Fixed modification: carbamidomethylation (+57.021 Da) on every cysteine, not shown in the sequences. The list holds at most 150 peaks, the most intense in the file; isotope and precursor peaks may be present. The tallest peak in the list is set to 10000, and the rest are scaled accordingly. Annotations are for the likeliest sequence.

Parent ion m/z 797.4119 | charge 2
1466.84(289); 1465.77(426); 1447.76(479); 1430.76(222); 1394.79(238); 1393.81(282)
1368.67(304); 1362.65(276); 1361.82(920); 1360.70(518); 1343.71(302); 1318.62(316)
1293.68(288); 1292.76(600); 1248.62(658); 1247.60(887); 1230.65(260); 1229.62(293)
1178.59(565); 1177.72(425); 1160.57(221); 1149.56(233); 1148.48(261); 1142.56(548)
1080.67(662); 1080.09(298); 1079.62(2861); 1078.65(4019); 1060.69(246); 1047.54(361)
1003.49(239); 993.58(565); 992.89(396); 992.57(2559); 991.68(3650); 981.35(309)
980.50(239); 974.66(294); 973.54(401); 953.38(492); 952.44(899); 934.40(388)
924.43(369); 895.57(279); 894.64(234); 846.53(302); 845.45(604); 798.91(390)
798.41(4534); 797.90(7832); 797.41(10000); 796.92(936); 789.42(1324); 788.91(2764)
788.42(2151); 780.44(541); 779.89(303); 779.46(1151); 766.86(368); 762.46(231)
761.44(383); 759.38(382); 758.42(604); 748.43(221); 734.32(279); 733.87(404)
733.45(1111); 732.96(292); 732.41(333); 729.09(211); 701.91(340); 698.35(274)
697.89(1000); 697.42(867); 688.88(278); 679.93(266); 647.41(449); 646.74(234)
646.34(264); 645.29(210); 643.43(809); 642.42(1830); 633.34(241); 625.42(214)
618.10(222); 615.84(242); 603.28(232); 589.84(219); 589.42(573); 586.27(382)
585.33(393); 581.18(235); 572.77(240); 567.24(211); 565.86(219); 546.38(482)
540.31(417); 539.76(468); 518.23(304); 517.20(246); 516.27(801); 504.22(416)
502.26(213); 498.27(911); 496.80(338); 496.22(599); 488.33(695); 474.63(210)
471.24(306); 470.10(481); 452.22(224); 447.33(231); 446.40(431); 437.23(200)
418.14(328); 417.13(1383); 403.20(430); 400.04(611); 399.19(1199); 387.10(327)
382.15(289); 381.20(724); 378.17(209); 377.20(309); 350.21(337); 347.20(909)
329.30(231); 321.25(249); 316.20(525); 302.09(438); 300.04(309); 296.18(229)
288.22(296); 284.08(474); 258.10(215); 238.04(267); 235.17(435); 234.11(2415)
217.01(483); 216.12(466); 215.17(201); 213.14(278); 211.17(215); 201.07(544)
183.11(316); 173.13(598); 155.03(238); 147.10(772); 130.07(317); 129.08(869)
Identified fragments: y1-H2O+ at 129.08; y1+ at 147.10; a2+ at 173.13; b2-H2O+ at 183.11; b2+ at 201.07; y2-H2O+ at 216.12; y2+ at 234.11; b3-H2O+ at 284.08; b3+ at 302.09; y3-H2O+ at 329.30; y3+ at 347.20; b4-H2O+ at 399.19; b4+ at 417.13; b4+ 13C at 418.14; y4+ at 446.40; a5+ at 488.33; b5-H2O+ at 498.27; b5+ at 516.27; b5+ 13C at 517.20; y10++ at 539.76; b6-H2O+ at 585.33; y11++ at 589.42; b6+ at 603.28; y6-NH3+ at 625.42; y6+ at 642.42; y6+ 13C at 643.43; y13++ at 697.42; y14++ at 732.96; y7-H2O+ at 761.44; y7+ at 779.46; p-H2O++ at 788.42; y8+ at 894.64; a9+ at 924.43; b9-H2O+ at 934.40; b9+ at 952.44; b9+ 13C at 953.38; y9-H2O+ at 973.54; y9-H2O+ 13C at 974.66; y9+ at 991.68; y9+ 13C at 992.57; y10+ at 1078.65; y10+ 13C at 1079.62; b11+ at 1148.48; b11+ 13C at 1149.56; y11-NH3+ at 1160.57; y11+ at 1177.72; b12-H2O+ at 1229.62; b12-H2O+ 13C at 1230.65; b12+ at 1247.60; b12+ 13C at 1248.62; y12+ at 1292.76; y12+ 13C at 1293.68; b13+ at 1360.70; y13+ at 1393.81; y13+ 13C at 1394.79
Suggested sequence: EATDVSPDHPVVISK
Est. probability: 99%
Mods: none
Monoisotopic mass: 1592.8046 Da
Precursor mass error: +2.9 ppm
Organism: Nitrosopumilus maritimus

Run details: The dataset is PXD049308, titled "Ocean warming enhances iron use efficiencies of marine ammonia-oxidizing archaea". This one is from Nitrosopumilus maritimus SCM1. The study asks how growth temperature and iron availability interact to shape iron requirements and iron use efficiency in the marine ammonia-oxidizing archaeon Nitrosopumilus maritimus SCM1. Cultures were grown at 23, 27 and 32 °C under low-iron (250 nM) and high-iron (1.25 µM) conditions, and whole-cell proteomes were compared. Sample details: strain: SCM1; material: whole cells; medium: trace metal clean medium with 1 mM ammonia. The digesting enzyme was trypsin. The instrument used was Orbitrap Fusion. MS2 resolution: low (0.5 m/z tolerance).